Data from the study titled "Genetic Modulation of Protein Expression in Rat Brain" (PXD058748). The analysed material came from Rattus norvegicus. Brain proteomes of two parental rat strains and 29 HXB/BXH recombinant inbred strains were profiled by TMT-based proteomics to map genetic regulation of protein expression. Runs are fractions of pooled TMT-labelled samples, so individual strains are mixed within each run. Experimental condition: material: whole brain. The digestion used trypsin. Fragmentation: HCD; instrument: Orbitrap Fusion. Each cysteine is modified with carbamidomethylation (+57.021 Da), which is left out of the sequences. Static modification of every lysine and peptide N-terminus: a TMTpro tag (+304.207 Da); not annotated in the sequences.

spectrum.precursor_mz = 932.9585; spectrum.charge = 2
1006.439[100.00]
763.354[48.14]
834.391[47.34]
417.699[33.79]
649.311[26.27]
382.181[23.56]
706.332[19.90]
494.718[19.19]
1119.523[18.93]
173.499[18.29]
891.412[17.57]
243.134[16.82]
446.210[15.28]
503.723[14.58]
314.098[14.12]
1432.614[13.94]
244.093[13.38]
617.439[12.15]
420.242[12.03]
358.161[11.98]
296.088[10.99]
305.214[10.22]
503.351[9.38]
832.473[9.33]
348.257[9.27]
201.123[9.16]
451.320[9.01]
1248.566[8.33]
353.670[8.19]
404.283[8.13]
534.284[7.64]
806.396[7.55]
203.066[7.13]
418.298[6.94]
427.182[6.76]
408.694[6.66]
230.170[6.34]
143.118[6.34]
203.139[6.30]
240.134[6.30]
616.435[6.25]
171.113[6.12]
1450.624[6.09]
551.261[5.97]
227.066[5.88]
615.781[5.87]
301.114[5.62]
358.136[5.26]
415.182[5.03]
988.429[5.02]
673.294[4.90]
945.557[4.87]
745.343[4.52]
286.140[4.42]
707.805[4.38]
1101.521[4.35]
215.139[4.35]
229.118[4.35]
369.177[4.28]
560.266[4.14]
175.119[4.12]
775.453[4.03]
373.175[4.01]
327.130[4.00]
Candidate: DNDGGAGDLEDSLVAL
Match confidence: 99%
PTMs: only the fixed ones | Elemental formula: C71[13C]7H126N18[15N]2O32 | Calculated mass: 1863.9023 Da | Precursor mass error: +0.1 ppm | Matched intensity: 59% | Cleavages seen: 12 of 15 | Protein: Protein phosphatase 1B (Ppm1b, P35815) | Neutral mass: 1863.902 Da | Residues whose order the peaks leave open: D11-S12, L13-V14, A15-L16
Fragment annotation: 1006.439 is b8, 763.354 is b5, 834.391 is b6, 649.311 is b3, 706.332 is b4, 1119.523 is b9, 891.412 is b7, 243.134 is internal LE, 1432.614 is b12-H2O, 244.093 is internal AGD, 420.242 is b1, 358.161 is internal DLE, 305.214 is intact tag, 201.123 is internal SL, 1248.566 is b10, 534.284 is b2, 806.396 is a6, 203.066 is internal DS, 143.118 is internal VA-CO, 203.139 is y2, 171.113 is internal VA, 1450.624 is b12, 301.114 is internal DGGA, 415.182 is internal GDLE, 988.429 is b8-H2O, 745.343 is b5-H2O, 286.140 is internal GDL, 1101.521 is b9-H2O, 215.139 is internal LE-CO, 229.118 is internal DL